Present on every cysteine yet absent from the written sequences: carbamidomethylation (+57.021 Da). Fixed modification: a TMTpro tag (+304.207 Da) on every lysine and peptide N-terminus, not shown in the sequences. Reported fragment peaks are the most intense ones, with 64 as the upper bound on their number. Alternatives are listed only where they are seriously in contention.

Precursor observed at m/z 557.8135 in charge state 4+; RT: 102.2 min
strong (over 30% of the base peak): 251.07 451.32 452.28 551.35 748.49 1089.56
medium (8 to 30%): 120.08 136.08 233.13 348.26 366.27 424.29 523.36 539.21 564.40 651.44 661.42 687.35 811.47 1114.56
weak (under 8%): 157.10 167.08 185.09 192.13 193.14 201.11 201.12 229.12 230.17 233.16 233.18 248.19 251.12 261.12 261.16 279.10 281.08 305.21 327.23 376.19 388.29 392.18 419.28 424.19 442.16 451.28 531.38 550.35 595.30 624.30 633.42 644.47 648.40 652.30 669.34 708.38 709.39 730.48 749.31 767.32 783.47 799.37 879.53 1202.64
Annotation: 451.32: y1 +K; 564.40: y2 +L; 651.44: y3 +S; 748.49: y4 +P; 879.53: y5 +M; 709.39: y9^2; 452.28: b1 +F; 551.35: b2 +V; 648.40: b3 +P; 811.47: b4 +Y; 1089.56: b6 +YD; 1202.64: b7 +L; 633.42: y3-18; 730.48: y4-18; 424.29: a1; 523.36: a2; 783.47: a4; 157.10: PS-28 internal; 167.08: PS-18 internal; 185.09: PS internal; 201.12: SL internal; 229.12: DL internal; 233.13: PY-28 internal; 233.16: LF-28 internal; 261.12: PY internal; 261.16: LF internal; 279.10: YD internal; 376.19: DLF internal; 392.18: YDL internal; 424.19: PYY internal; 442.16: YYD internal; 539.21: PYYD internal; 652.30: PYYDL internal; 799.37: PYYDLF internal; 120.08: F immonium; 136.08: Y immonium; 305.21: intact tag
Top hit: FVPYYDLFMPSLK
Confidence in the match: 0.99
Precursor mass error: +0.0 ppm
Backbone bonds with an ion: 11 of 12
Observed mass: 2227.225 Da
Residues the ladder does not order: Y5-D6

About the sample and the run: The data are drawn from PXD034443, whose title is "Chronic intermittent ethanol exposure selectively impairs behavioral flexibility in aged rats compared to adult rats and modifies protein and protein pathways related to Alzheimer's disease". The sample analysed here came from Rattus norvegicus. Recorded for this sample: material: hippocampus; time: young adult (8 weeks old at start); tmt mix: ethanol gavage and water gavage rats; fraction: 23. Digestion: trypsin. The data come from Q Exactive HF.